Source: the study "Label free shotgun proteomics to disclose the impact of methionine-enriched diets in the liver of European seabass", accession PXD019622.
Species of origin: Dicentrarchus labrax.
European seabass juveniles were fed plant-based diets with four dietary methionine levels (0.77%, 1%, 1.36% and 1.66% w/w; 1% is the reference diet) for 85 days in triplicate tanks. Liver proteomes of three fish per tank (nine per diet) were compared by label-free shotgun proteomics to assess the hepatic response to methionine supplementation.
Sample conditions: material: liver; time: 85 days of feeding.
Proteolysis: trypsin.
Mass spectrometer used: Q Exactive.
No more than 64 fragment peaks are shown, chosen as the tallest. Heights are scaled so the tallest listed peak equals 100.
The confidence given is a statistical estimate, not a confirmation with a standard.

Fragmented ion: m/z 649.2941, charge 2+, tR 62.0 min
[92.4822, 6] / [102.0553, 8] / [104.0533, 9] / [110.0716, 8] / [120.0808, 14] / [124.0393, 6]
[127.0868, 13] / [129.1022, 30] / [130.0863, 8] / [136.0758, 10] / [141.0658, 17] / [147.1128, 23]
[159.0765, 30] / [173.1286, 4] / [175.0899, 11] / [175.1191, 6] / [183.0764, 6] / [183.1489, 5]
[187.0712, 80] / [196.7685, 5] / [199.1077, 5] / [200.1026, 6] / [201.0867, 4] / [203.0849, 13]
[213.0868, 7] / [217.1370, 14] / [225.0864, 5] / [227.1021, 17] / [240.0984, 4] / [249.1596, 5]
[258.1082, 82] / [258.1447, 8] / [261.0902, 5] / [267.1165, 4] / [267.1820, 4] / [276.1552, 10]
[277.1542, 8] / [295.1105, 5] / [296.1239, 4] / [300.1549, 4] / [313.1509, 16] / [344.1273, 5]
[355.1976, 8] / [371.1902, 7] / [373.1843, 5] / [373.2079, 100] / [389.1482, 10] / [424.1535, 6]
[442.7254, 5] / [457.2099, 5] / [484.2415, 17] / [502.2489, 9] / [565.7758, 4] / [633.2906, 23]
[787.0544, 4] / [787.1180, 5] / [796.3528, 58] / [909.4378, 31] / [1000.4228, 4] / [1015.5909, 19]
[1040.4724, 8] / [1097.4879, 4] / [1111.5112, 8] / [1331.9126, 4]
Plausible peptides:
#1 GEAMIYMEPEK | very high
Precursor error: +0.5 ppm
Intensity explained: 76%
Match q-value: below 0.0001
Source protein: Leucine--tRNA ligase, cytoplasmic (LOC127363473, A0A8C4GK88)
Location: 619-629
Taxon: Dicentrarchus labrax
Observed mass: 1296.574 Da
Interpreted peaks:
[92.4822, 6] (?) / [102.0553, 8] (imm E) / [104.0533, 9] (imm M) / [110.0716, 8] (?) / [120.0808, 14] (?) / [124.0393, 6] (?)
[127.0868, 13] (?) / [129.1022, 30] (y1-18) / [130.0863, 8] (y1-17) / [136.0758, 10] (imm Y) / [141.0658, 17] (?) / [147.1128, 23] (y1)
[159.0765, 30] (a2) / [173.1286, 4] (?) / [175.0899, 11] (int AM-28) / [175.1191, 6] (?) / [183.0764, 6] (int EA-18) / [183.1489, 5] (?)
[187.0712, 80] (b2) / [196.7685, 5] (?) / [199.1077, 5] (int EP-28) / [200.1026, 6] (?) / [201.0867, 4] (int EA) / [203.0849, 13] (int AM)
[213.0868, 7] (?) / [217.1370, 14] (?) / [225.0864, 5] (?) / [227.1021, 17] (int EP) / [240.0984, 4] (b3-18) / [249.1596, 5] (int IY-28)
[258.1082, 82] (b3) / [258.1447, 8] (y2-18) / [261.0902, 5] (int ME) / [267.1165, 4] (int YM-28) / [267.1820, 4] (?) / [276.1552, 10] (y2)
[277.1542, 8] (int IY) / [295.1105, 5] (int YM) / [296.1239, 4] (?) / [300.1549, 4] (?) / [313.1509, 16] (?) / [344.1273, 5] (?)
[355.1976, 8] (y3-18) / [371.1902, 7] (?) / [373.1843, 5] (?) / [373.2079, 100] (y3) / [389.1482, 10] (b4) / [424.1535, 6] (int YME)
[442.7254, 5] (?) / [457.2099, 5] (?) / [484.2415, 17] (y4-18) / [502.2489, 9] (y4) / [565.7758, 4] (?) / [633.2906, 23] (y5)
[787.0544, 4] (?) / [787.1180, 5] (?) / [796.3528, 58] (y6) / [909.4378, 31] (y7) / [1000.4228, 4] (?) / [1015.5909, 19] (?)
[1040.4724, 8] (y8) / [1097.4879, 4] (?) / [1111.5112, 8] (y9) / [1331.9126, 4] (?)